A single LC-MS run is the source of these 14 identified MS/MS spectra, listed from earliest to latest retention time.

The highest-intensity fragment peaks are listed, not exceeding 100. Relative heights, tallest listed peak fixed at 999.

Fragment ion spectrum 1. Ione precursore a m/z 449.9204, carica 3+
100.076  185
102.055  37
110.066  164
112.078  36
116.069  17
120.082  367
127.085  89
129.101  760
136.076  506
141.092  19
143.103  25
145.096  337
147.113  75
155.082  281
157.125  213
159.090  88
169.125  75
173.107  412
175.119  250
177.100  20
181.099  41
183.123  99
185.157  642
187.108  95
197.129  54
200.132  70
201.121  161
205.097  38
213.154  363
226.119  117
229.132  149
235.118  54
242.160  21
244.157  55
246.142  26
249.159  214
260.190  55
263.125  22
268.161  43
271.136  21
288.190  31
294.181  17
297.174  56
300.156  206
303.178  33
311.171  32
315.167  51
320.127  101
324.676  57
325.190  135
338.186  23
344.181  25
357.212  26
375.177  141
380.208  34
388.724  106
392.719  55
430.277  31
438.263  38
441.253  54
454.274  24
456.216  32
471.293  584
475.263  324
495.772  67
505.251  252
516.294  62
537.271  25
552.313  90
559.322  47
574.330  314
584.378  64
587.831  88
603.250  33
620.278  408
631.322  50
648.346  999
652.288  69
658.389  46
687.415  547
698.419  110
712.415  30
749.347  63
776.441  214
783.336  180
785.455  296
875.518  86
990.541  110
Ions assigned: {"175.119": "y1", "338.186": "y2", "648.346": "y5", "324.676": "y5^2", "776.441": "y6", "388.724": "y6^2", "875.518": "y7", "438.263": "y7^2", "990.541": "y8", "495.772": "y8^2", "552.313": "y9^2", "587.831": "y10^2", "357.212": "b4", "631.322": "y5-NH3", "380.208": "y6-NH3^2", "155.082": "b2-H2O", "226.119": "b3-H2O", "145.096": "a2", "300.156": "int. ALD", "311.171": "int. PVN", "136.076": "immonium Y"}
Matches:
- ATALDVKPVNYR as its M+1 isotope, probability 99%
Modified residues: none | Bonds covered: 8 of 11 | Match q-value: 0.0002

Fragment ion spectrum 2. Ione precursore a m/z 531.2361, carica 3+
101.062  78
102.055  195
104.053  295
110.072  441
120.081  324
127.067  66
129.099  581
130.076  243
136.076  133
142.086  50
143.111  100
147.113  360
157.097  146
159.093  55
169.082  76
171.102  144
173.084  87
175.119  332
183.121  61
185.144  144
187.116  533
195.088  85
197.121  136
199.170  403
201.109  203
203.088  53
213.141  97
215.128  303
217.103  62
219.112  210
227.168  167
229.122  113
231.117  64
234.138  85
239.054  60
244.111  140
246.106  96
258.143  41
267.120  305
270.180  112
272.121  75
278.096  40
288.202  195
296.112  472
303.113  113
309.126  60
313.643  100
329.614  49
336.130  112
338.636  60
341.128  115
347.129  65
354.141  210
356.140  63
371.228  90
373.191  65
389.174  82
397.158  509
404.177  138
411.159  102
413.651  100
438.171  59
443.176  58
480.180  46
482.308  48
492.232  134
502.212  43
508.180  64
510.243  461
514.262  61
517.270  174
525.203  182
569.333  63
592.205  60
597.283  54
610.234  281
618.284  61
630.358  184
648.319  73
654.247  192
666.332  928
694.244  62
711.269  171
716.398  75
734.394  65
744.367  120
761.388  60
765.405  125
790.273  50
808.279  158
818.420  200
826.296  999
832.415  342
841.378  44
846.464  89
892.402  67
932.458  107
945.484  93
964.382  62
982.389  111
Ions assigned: {"147.113": "y1", "296.112": "y2", "397.158": "y3", "510.243": "y4", "666.332": "y6", "765.405": "y7", "354.141": "b3", "411.159": "b4", "525.203": "b5", "654.247": "b6", "711.269": "b7", "356.140": "b7^2", "826.296": "b8", "413.651": "b8^2", "982.389": "b10", "492.232": "y4-H2O", "648.319": "y6-H2O", "336.130": "b3-H2O", "508.180": "b5-NH3", "694.244": "b7-NH3", "347.129": "b7-H2O^2", "808.279": "b8-H2O", "964.382": "b10-H2O", "270.180": "int. GVL", "371.228": "int. GVLT", "438.171": "int. EHGN", "102.055": "immonium E", "110.072": "immonium H"}
Matches:
- SEHGNEGDVGVLTC(+45.99)K as its M+1 isotope, probability 99%
Modified residues: methylthio (MMTS) blocking on C14 | Bonds covered: 12 of 14 | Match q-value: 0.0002

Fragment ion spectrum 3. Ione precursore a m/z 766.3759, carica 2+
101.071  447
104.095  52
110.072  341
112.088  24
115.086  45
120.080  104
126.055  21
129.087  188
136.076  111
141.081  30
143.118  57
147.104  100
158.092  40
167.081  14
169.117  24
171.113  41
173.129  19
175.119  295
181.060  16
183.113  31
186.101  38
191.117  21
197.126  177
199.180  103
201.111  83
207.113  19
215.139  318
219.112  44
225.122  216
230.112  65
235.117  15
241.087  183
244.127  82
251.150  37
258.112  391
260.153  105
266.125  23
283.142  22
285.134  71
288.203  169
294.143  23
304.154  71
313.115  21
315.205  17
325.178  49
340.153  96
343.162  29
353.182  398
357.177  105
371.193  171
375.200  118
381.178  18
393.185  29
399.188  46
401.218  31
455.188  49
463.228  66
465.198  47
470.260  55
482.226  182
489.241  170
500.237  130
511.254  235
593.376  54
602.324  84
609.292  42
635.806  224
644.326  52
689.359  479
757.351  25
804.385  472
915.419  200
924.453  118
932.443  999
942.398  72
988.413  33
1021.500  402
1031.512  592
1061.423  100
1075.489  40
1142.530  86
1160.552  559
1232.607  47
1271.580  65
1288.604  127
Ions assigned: {"175.119": "y1", "375.200": "y3", "489.241": "y4", "602.324": "y5", "689.359": "y6", "804.385": "y7", "932.443": "y8", "1031.512": "y9", "1160.552": "y10", "1288.604": "y11", "371.193": "b3", "500.237": "b4", "158.092": "y1-NH3", "915.419": "y8-NH3", "1142.530": "y10-H2O", "1271.580": "y11-NH3", "635.806": "y11-H2O^2", "225.122": "b2-H2O", "353.182": "b3-H2O", "482.226": "b4-H2O", "215.139": "a2", "757.351": "precursor-NH3^2", "343.162": "int. VQD", "357.177": "int. QEV", "470.260": "int. LQEV", "101.071": "immonium Q", "112.088": "immonium R-NH3"}
Matches:
- ELQEVQDSLNAER as its M+1 isotope, probability 99%
Modified residues: none | Bonds covered: 10 of 12 | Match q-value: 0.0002

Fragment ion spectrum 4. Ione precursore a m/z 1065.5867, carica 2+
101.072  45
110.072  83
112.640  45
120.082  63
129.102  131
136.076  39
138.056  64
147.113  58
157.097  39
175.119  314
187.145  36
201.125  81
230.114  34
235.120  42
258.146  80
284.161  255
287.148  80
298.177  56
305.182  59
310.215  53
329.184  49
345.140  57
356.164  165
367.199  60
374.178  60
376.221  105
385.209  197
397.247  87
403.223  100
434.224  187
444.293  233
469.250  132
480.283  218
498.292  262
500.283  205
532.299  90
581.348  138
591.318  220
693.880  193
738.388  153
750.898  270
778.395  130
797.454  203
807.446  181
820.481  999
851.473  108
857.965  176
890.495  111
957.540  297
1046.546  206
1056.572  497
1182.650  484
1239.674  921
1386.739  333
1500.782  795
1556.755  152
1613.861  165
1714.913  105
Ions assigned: {"175.119": "y1", "444.293": "y4", "581.348": "y5", "820.481": "y8", "957.540": "y9", "1182.650": "y11", "1239.674": "y12", "1386.739": "y13", "693.880": "y13^2", "1500.782": "y14", "750.898": "y14^2", "1613.861": "y15", "807.446": "y15^2", "1714.913": "y16", "857.965": "y16^2", "201.125": "b2", "890.495": "b8", "284.161": "b3-H2O", "397.247": "b4-H2O", "498.292": "b5-H2O", "1056.572": "precursor-NH3^2", "129.102": "int. GV-CO", "157.097": "int. GV", "235.120": "int. HP", "329.184": "int. TIN", "101.072": "immonium Q", "110.072": "immonium H", "120.082": "immonium F"}
Matches:
- ISTLTINFGPQHPAAHGVLR as its M+1 isotope, probability 99%
Modified residues: none | Bonds covered: 12 of 19 | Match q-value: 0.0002

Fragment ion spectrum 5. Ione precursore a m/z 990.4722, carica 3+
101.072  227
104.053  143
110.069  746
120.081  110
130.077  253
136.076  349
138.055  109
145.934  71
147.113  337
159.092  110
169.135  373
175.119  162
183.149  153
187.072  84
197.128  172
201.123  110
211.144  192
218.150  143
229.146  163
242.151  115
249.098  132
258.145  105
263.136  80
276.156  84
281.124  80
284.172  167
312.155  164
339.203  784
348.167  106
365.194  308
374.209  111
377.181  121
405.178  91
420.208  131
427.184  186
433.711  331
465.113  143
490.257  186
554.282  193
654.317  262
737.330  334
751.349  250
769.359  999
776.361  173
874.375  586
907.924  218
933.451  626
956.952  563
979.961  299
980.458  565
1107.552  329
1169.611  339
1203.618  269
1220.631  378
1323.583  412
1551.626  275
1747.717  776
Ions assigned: {"147.113": "y1", "218.150": "y2", "420.208": "y4", "737.330": "y7", "933.451": "y9", "1551.626": "y15", "874.375": "y17^2", "365.194": "b3", "769.359": "b7", "433.711": "b8^2", "490.257": "b9^2", "1107.552": "b10", "554.282": "b10^2", "1220.631": "b11", "201.123": "y2-NH3", "249.098": "b2-NH3", "348.167": "b3-NH3", "751.349": "b7-H2O", "1203.618": "b11-NH3", "101.072": "a1", "169.135": "int. VP-CO", "183.149": "int. PL-CO", "187.072": "int. DA", "197.128": "int. VP", "211.144": "int. PL", "242.151": "int. LQ", "312.155": "int. PVD", "339.203": "int. PLQ", "374.209": "int. YPL", "405.178": "int. PSGY", "427.184": "int. PVDD", "110.069": "immonium H", "136.076": "immonium Y"}
Matches:
- QHVPSGYPLQIPVDDGSDEPVSETSDAK as its M+2 isotope, probability 90%
Modified residues: none | Bonds covered: 12 of 27 | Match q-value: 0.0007

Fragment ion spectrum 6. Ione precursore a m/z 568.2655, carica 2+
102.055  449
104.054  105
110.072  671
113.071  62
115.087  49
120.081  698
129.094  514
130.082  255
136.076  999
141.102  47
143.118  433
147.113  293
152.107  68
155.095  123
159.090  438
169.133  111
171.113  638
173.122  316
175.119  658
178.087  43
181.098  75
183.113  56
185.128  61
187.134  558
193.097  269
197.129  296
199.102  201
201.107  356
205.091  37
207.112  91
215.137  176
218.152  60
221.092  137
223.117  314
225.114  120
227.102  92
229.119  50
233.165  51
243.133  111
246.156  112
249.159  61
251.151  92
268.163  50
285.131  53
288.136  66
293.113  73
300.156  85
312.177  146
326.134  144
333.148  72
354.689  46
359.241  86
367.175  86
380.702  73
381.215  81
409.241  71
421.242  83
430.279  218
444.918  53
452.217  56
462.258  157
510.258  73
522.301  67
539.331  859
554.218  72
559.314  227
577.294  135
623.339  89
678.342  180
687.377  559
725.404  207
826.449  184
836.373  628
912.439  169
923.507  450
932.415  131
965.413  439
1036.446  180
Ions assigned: {"175.119": "y1", "246.156": "y2", "359.241": "y3", "430.279": "y4", "559.314": "y5", "687.377": "y7", "836.373": "y8", "965.413": "y9", "1036.446": "y10", "171.113": "b2", "300.156": "b3", "143.118": "a2", "102.055": "immonium E"}
Matches:
- VAEC(+45.99)GAEALAR, probability 99%
Modified residues: methylthio (MMTS) blocking on C4 | Precursor mass error: +0.2 ppm | Bonds covered: 9 of 10 | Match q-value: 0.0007

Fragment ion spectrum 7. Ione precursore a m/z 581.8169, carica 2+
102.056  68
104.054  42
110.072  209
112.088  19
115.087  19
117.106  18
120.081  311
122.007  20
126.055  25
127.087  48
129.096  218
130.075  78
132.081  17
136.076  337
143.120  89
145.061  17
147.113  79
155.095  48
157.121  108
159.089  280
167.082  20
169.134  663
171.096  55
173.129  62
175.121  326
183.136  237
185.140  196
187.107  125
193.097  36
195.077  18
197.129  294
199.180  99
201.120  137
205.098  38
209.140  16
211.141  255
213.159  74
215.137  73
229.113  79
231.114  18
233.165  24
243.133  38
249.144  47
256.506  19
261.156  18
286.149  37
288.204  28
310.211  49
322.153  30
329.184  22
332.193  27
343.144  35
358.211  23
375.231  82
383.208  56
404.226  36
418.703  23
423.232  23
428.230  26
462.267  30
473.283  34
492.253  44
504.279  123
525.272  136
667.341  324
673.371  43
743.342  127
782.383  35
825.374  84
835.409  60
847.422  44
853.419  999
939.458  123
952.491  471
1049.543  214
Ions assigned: {"175.121": "y1", "288.204": "y2", "375.231": "y3", "504.279": "y4", "667.341": "y5", "853.419": "y6", "952.491": "y7", "1049.543": "y8", "525.272": "y8^2", "211.141": "b2", "310.211": "b3", "358.211": "y3-NH3", "835.409": "y6-H2O", "418.703": "y6-NH3^2", "169.134": "int. PV-CO", "197.129": "int. PV", "383.208": "int. PVW", "102.056": "immonium E", "112.088": "immonium R-NH3", "136.076": "immonium Y", "159.089": "immonium W"}
Matches:
- IPVWYESLR, probability 99%
Modified residues: none | Precursor mass error: +0.9 ppm | Bonds covered: 8 of 8 | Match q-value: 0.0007

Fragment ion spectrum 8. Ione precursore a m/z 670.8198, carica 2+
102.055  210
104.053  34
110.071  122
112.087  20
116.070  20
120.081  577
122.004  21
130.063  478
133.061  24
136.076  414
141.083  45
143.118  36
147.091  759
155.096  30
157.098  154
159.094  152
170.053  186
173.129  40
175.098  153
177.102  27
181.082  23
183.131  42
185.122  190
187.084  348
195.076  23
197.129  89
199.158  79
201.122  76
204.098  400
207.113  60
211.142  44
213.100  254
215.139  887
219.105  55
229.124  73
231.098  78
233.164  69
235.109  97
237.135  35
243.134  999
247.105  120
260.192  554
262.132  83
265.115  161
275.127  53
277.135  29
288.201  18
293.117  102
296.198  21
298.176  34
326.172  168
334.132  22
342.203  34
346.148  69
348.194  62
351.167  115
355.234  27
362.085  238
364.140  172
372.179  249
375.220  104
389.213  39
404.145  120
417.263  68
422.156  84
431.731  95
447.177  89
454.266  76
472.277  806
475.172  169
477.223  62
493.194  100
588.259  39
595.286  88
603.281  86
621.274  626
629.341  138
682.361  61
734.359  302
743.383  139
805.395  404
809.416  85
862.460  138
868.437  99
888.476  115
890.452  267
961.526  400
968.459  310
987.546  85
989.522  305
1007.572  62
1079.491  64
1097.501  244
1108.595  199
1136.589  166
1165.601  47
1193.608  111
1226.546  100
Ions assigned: {"375.220": "y3", "472.277": "y4", "621.274": "y5", "734.359": "y6", "805.395": "y7", "968.459": "y8", "1097.501": "y9", "1226.546": "y10", "243.134": "b2", "372.179": "b3", "454.266": "y4-H2O", "1079.491": "y9-H2O", "215.139": "a2", "326.172": "int. PDL", "348.194": "int. YAI", "362.085": "int. C(+45.99)PD", "404.145": "int. EEY-H2O", "422.156": "int. EEY", "493.194": "int. EEYA", "102.055": "immonium E", "136.076": "immonium Y"}
Matches:
- IEEYAIC(+45.99)PDLK as its M+1 isotope, probability 99%
Modified residues: methylthio (MMTS) blocking on C7 | Bonds covered: 8 of 10 | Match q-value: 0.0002

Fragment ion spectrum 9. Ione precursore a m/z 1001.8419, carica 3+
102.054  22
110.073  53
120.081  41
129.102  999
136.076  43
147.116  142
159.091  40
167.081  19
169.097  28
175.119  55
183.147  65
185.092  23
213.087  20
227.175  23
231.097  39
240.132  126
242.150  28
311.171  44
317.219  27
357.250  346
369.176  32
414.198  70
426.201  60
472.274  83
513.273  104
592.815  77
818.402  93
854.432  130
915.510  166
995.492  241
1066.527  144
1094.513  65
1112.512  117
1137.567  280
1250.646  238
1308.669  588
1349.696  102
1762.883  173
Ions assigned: {"357.250": "y3", "472.274": "y4", "995.492": "y9", "1066.527": "y10", "1137.567": "y11", "1250.646": "y12", "1349.696": "y13", "1762.883": "y17", "1308.669": "y26^2", "1112.512": "b11", "129.102": "y1-H2O", "369.176": "b3-H2O", "185.092": "b3-H2O^2", "1094.513": "b11-H2O", "818.402": "b16-H2O^2", "102.054": "a1", "231.097": "a2", "169.097": "int. PA", "213.087": "int. DP", "311.171": "int. PAAA", "414.198": "int. PSTQ", "426.201": "int. PAAAD", "120.081": "immonium F"}
Matches:
- EEKPAAADSNVKPSTQVIAASMSAFDPLK as its M+1 isotope, probability 90%
Modified residues: none | Bonds covered: 10 of 28 | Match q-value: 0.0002

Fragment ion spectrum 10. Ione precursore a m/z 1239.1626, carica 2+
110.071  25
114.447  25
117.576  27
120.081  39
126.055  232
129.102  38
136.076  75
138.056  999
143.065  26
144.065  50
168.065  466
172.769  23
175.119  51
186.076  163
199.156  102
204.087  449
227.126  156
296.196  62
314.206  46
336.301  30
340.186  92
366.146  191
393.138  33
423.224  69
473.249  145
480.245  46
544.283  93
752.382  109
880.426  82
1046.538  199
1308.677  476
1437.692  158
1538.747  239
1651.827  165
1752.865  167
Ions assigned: {"175.119": "y1", "473.249": "y4", "544.283": "y5", "752.382": "y7", "880.426": "y8", "1308.677": "y12", "1538.747": "y14", "1651.827": "y15", "1046.538": "y19^2", "314.206": "b3", "296.196": "b3-H2O", "340.186": "int. PEL", "110.071": "immonium H", "120.081": "immonium F"}
Matches:
- LLSAPELTLTEPFALQHAAPNSR as its M+1 isotope, probability 90%
Modified residues: none | Bonds covered: 10 of 22 | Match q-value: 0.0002

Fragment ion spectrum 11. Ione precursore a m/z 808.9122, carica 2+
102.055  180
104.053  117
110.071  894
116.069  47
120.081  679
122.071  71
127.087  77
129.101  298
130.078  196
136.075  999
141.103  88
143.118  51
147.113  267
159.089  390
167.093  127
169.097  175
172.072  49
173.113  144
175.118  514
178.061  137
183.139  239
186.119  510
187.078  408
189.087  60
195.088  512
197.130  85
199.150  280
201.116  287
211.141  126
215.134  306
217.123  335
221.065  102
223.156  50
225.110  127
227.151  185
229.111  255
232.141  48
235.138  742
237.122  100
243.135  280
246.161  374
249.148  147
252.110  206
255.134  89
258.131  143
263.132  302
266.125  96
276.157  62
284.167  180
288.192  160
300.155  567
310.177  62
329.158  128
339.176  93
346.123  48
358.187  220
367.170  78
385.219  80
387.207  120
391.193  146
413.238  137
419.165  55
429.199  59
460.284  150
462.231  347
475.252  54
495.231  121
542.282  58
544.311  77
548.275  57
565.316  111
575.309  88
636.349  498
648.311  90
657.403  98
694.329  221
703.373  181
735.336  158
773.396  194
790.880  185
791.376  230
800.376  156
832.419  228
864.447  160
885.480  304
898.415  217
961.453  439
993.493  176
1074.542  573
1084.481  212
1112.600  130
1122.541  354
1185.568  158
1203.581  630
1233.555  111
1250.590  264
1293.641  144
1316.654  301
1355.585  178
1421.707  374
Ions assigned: {"175.118": "y1", "391.193": "y3", "462.231": "y4", "575.309": "y5", "703.373": "y6", "832.419": "y7", "961.453": "y8", "1074.542": "y9", "1203.581": "y10", "1316.654": "y11", "300.155": "b3", "413.238": "b4", "542.282": "b5", "1185.568": "y10-H2O", "102.055": "immonium E"}
Matches:
- DALLELEEQLAESR as its M+1 isotope, probability 99%
Modified residues: none | Bonds covered: 10 of 13 | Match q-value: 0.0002

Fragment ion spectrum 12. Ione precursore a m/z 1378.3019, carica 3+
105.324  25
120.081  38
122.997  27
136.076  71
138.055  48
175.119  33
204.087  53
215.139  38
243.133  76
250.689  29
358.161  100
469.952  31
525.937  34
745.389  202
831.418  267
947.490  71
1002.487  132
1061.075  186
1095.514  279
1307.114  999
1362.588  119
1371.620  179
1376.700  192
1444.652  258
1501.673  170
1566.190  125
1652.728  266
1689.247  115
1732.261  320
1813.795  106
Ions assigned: {"175.119": "y1", "947.490": "y8", "745.389": "y13^2", "831.418": "y15^2", "1002.487": "y19^2", "1095.514": "y21^2", "1307.114": "y24^2", "1371.620": "y25^2", "243.133": "b2", "358.161": "b3", "215.139": "a2", "120.081": "immonium F", "136.076": "immonium Y"}
Matches:
- LEDFYSASSELFEPYYGEGGIDGDGDITRPENITAFR as its M+2 isotope, probability 90%
Modified residues: none | Bonds covered: 10 of 36 | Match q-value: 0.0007

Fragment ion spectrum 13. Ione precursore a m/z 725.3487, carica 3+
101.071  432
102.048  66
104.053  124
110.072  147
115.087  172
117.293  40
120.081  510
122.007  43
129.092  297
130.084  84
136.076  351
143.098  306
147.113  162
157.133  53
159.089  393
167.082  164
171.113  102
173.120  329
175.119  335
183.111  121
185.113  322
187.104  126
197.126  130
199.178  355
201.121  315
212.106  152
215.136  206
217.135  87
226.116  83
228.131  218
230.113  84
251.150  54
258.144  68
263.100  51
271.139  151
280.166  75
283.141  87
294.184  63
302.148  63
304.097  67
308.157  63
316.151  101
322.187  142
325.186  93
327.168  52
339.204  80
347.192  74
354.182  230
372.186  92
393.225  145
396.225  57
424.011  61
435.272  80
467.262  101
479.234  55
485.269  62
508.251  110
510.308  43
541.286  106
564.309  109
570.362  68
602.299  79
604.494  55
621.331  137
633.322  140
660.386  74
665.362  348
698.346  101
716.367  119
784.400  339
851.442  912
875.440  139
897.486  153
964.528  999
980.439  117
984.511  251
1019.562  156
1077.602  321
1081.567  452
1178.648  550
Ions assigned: {"175.119": "y1", "393.225": "y3", "508.251": "y4", "621.331": "y5", "784.400": "y6", "897.486": "y7", "984.511": "y8", "1081.567": "y9", "541.286": "y9^2", "201.121": "b2", "183.111": "b2-H2O", "120.081": "immonium F", "136.076": "immonium Y"}
Matches:
- LSADTEVVC(+45.99)GAPSIYLDFAR as its M+1 isotope, probability 90%
Modified residues: methylthio (MMTS) blocking on C9 | Bonds covered: 9 of 19 | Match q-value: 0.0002

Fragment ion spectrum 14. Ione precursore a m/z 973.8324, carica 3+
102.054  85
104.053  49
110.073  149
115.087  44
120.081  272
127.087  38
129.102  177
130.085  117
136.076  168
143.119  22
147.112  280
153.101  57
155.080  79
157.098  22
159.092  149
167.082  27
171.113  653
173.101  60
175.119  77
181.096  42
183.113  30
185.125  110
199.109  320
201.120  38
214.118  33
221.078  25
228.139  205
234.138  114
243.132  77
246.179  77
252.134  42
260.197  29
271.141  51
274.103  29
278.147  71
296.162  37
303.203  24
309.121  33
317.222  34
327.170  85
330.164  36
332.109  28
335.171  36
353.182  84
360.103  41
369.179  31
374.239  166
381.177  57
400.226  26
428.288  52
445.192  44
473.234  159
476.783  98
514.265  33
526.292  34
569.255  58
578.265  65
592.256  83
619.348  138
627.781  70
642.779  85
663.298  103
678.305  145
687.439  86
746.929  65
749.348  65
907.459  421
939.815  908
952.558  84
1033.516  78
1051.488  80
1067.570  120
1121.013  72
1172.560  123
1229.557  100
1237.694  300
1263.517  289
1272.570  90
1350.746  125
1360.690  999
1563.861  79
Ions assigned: {"147.112": "y1", "246.179": "y2", "317.222": "y3", "374.239": "y4", "687.439": "y7", "952.558": "y9", "476.783": "y9^2", "1067.570": "y10", "1237.694": "y12", "619.348": "y12^2", "746.929": "y15^2", "1563.861": "y16", "1360.690": "y28^2", "907.459": "y28^3", "939.815": "y29^3", "199.109": "b2", "296.162": "b3", "353.182": "b4", "129.102": "y1-H2O", "130.085": "y1-NH3", "181.096": "b2-H2O", "278.147": "b3-H2O", "335.171": "b4-H2O", "171.113": "a2", "127.087": "int. PG-CO", "155.080": "int. PG", "157.098": "int. VG", "214.118": "int. AAA", "243.132": "int. LE", "252.134": "int. PPG", "330.164": "int. SLE", "381.177": "int. PGPE", "102.054": "immonium E", "110.073": "immonium H"}
Matches:
- TPPGPEGGLC(+45.99)SLEAAAALGLDHQTLVGAVK as its M+1 isotope, probability 90%
Modified residues: methylthio (MMTS) blocking on C10 | Bonds covered: 14 of 29 | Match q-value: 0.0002

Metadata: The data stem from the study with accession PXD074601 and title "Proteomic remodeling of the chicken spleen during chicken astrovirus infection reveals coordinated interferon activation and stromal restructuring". This sample is of Gallus gallus origin. Conditions of this sample: strain: specific-pathogen-free White Leghorn; material: spleen; time: 4 days post-infection. The digestion used trypsin. Recorded on Q Exactive.